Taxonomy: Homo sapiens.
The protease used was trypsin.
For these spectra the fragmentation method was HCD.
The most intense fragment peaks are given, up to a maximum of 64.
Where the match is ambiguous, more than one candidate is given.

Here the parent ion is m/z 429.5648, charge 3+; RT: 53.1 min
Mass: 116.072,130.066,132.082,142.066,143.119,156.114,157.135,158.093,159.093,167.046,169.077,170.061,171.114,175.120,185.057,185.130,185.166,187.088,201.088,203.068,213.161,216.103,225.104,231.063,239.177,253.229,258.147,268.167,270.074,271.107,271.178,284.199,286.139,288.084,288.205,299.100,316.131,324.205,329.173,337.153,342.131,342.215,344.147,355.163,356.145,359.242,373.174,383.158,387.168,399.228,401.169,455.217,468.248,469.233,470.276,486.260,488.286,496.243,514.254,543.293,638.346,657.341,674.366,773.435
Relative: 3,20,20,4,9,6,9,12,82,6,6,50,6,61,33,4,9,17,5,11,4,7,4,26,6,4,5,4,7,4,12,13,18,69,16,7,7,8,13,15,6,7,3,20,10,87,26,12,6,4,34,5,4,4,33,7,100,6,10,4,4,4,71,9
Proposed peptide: DDGLLVWEAIR (confidence 99%)
Chemical formula: C58H91N15O18
Explained intensity: 74%
Cleavages seen: 9 of 10
Protein: Polyunsaturated fatty acid 5-lipoxygenase (ALOX5, P09917)
Taxon: Homo sapiens
Peak assignments:
143.119 → int(GL-CO)
157.135 → int(AI-CO)
158.093 → y1-NH3+
159.093 → immonium W
171.114 → int(GL)
175.120 → y1+
185.130 → int(AI)
185.166 → int(LV-CO)
201.088 → int(EA)
203.068 → a2+
213.161 → int(LV)
231.063 → b2+
270.074 → b3-H2O+
271.178 → y2-NH3+
284.199 → int(GLL)
286.139 → int(DGL)
288.084 → b3+
288.205 → y2+
316.131 → int(WE)
329.173 → y5-NH3++
342.215 → y3-NH3+
359.242 → y3+
373.174 → a4+
383.158 → b4-H2O+
387.168 → int(WEA)
399.228 → int(DGLL)
401.169 → b4+
470.276 → y4-H2O+
486.260 → a5+
488.286 → y4+
496.243 → b5-H2O+
514.254 → b5+
657.341 → y5-NH3+
674.366 → y5+
773.435 → y6+